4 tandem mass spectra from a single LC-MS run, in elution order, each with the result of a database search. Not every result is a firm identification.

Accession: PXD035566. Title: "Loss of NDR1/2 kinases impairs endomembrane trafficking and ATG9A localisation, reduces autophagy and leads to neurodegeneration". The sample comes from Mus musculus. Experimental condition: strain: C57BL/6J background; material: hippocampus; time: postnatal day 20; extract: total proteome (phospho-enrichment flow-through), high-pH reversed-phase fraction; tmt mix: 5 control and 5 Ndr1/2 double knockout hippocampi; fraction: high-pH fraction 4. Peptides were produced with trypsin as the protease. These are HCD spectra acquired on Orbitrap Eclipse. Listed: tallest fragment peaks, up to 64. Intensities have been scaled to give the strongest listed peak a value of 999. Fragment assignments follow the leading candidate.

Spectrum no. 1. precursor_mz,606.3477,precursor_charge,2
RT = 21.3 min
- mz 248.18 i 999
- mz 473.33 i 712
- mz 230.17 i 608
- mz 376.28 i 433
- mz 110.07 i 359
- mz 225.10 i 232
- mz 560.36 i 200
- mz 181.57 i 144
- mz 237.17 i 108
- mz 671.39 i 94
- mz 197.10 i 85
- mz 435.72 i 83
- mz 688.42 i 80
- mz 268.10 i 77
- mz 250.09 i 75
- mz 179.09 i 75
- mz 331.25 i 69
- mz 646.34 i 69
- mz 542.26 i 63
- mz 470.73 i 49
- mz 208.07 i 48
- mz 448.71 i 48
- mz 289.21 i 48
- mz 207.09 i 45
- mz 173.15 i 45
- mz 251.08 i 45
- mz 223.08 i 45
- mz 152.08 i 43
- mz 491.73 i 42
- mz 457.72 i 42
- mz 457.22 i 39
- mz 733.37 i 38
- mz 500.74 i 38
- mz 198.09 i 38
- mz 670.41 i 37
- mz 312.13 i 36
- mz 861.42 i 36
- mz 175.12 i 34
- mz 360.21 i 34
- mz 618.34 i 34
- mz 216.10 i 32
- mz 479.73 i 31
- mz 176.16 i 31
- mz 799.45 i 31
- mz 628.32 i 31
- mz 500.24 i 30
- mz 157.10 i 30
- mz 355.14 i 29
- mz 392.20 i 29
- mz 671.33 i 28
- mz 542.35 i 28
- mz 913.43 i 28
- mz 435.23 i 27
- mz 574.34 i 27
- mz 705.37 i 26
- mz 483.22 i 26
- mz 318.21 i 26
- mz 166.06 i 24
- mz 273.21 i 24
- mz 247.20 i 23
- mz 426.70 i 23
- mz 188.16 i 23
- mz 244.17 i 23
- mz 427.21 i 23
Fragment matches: -
Best hit: unassigned

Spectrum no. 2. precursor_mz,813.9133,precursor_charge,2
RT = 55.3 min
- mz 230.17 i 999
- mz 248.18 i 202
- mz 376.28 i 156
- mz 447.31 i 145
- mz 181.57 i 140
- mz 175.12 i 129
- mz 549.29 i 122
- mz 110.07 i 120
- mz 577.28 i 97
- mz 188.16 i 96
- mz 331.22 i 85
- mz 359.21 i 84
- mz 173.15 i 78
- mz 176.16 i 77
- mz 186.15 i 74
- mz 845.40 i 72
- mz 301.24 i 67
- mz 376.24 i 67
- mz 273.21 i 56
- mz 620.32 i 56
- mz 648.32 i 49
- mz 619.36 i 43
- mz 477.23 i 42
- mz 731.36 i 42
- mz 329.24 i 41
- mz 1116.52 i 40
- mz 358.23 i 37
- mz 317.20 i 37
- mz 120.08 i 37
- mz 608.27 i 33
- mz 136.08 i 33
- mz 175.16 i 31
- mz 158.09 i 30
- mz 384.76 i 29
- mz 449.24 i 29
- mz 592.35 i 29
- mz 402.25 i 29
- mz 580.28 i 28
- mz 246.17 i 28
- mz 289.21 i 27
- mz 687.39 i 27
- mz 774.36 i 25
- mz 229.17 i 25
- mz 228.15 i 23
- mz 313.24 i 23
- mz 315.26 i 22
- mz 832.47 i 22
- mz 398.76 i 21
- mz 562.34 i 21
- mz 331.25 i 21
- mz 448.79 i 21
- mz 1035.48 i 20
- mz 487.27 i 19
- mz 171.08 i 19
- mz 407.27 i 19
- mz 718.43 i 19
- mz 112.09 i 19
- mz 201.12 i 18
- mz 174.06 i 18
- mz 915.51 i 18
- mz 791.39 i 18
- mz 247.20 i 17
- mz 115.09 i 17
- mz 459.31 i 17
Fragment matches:
y1: 376.28
y3: 592.35
b1: 317.20
b2: 477.23
b3: 608.27
b7: 1035.48
a1: 289.21
a2: 449.24
a3: 580.28
whole tag: 230.17
Best hit: [TMT6plex]-SC[Carbamidomethyl]MLQADSEK[TMT6plex], toss-up

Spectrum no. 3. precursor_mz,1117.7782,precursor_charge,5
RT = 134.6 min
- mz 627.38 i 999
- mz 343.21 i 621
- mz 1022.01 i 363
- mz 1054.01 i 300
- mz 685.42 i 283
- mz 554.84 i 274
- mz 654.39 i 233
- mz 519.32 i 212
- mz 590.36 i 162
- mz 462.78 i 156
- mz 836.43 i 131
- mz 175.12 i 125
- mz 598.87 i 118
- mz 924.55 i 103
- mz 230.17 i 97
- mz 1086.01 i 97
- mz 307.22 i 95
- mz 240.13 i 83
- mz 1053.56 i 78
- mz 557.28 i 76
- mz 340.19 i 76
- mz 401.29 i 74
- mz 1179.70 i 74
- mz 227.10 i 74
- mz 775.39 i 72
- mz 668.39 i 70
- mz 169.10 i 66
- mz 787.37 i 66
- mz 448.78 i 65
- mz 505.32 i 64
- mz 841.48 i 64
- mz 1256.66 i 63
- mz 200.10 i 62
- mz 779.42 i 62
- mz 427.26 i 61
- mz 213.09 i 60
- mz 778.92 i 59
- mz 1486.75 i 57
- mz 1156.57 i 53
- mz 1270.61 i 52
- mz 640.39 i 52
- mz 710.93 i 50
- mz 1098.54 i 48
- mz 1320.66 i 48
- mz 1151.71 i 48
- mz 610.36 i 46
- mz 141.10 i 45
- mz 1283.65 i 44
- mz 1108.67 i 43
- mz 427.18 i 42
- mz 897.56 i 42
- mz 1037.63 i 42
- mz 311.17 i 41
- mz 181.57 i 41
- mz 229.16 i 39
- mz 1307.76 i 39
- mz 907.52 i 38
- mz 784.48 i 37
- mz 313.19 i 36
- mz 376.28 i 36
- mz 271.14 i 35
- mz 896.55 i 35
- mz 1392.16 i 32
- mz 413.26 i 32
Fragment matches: -
Best hit: no peptide assigned

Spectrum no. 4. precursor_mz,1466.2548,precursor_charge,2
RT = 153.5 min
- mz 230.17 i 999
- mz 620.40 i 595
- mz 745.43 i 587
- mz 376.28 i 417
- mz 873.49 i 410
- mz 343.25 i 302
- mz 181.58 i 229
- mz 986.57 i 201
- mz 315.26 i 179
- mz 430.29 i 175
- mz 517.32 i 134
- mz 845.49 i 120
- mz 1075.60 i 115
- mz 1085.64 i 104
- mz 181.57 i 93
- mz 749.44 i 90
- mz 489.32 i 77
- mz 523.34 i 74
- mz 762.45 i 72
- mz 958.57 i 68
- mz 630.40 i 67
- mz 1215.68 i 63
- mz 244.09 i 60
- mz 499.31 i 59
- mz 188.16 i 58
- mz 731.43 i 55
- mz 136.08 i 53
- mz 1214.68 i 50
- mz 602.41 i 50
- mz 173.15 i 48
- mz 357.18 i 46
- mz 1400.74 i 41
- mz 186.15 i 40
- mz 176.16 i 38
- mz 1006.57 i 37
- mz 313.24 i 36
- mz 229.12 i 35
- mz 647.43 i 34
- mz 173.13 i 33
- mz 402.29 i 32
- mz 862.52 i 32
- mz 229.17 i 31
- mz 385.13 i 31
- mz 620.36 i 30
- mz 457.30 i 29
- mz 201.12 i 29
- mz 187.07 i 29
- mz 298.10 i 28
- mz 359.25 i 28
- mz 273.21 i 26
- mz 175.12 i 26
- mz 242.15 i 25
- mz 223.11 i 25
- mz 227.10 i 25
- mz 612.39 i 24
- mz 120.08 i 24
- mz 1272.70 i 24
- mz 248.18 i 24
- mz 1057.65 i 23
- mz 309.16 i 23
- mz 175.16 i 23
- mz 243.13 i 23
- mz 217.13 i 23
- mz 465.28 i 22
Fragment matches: -
Best hit: no peptide assigned